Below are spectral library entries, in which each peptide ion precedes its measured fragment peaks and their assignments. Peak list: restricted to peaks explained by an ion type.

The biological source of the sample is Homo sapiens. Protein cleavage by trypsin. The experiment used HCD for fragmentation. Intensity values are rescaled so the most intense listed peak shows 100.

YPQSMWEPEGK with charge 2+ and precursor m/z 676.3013
129.102 13 y1-H2O+
130.086 4 y1-NH3+
136.076 22 imm Y
147.113 3 y1+
159.091 6 imm W
186.123 9 y2-H2O+
187.107 3 y2-NH3+
198.087 3 internal QS-H2O
198.123 4 internal PQ-CO
199.107 4 internal EP-CO
204.134 42 y2+
216.098 3 internal QS
226.118 27 internal PQ
227.102 9 internal EP
233.128 18 a2+
261.123 9 b2+
284.124 6 internal PEG
295.138 6 internal PQS-H2O
313.149 12 internal PQS
315.166 7 y3-H2O+
316.130 5 internal WE
318.126 2 internal MW
333.175 5 y3+
371.171 4 b3-H2O+
389.181 7 b3+
412.218 12 y4-H2O+
430.229 100 y4+
444.190 4 internal PQSM
458.202 3 b4-H2O+
476.212 3 b4+
534.202 3 internal SMWE
537.241 7 y9-H2O++
541.262 15 y5-H2O+
559.272 10 y5+
585.767 5 y10-H2O++
586.260 11 y10-NH3++
589.243 3 b5-H2O+
594.770 18 y10++
630.272 3 internal PQSMW
745.351 18 y6+
793.326 2 b6+
876.390 11 y7+
922.376 4 b7+
945.414 4 y8-H2O+
963.423 38 y8+
1074.454 15 y9-NH3+
1091.473 8 y9+
Confidence in the match: firm

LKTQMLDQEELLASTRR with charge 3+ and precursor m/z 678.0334
175.119 18 y1+
185.128 2 internal LA
212.102 2 internal TQ-H2O
225.158 3 b2-NH3+
230.113 12 internal TQ
242.186 34 b2+
343.234 4 b3+
361.153 4 internal TQM
473.277 2 y8++
502.273 4 y4-NH3+
573.310 8 y5-NH3+
590.332 3 y5+
592.819 3 y10-H2O++
593.315 3 y10-NH3++
601.827 35 y10++
640.338 16 y16+++
659.337 7 y11++
659.844 9 y11++ isotope
672.032 4 prec-H2O+++
672.355 8 prec-NH3+++
686.396 3 y6-NH3+
715.882 18 y12++
781.400 31 y13++
836.418 4 y14-H2O++
836.924 16 y14-NH3++
845.433 18 y14++
886.943 16 y15-H2O++
895.955 100 y15++
1300.640 4 y11-NH3+
Confidence in the match: firm

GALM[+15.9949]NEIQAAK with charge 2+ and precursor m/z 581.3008
129.066 7 b2+
129.102 65 y1-H2O+
130.087 40 y1-NH3+
147.113 55 y1+
200.140 12 y2-H2O+
201.123 6 y2-NH3+
218.150 31 y2+
242.150 61 b3+
289.188 55 y3+
313.185 9 internal IQA
399.236 7 y4-H2O+
400.219 31 y4-NH3+
417.245 27 y4+
452.216 8 y8-NH3++
460.731 6 y8++
504.213 8 internal LM[+15.9949]NE
530.333 52 y5+
549.300 6 prec-CH4SO++
641.367 9 y6-H2O+
659.370 25 y6+
773.416 100 y7+
856.453 28 y8-CH4SO+
920.453 28 y8+
Confidence in the match: firm

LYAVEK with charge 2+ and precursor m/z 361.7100
129.103 39 y1-H2O+
130.087 9 y1-NH3+
136.077 100 imm Y
143.119 13 internal AV-CO
147.114 24 y1+
171.114 11 internal AV
207.115 8 internal YA-CO
235.109 9 internal YA
249.162 66 a2+
258.147 47 y2-H2O+
276.158 41 y2+
375.231 18 y3+
446.264 57 y4+
609.330 31 y5+
Confidence in the match: firm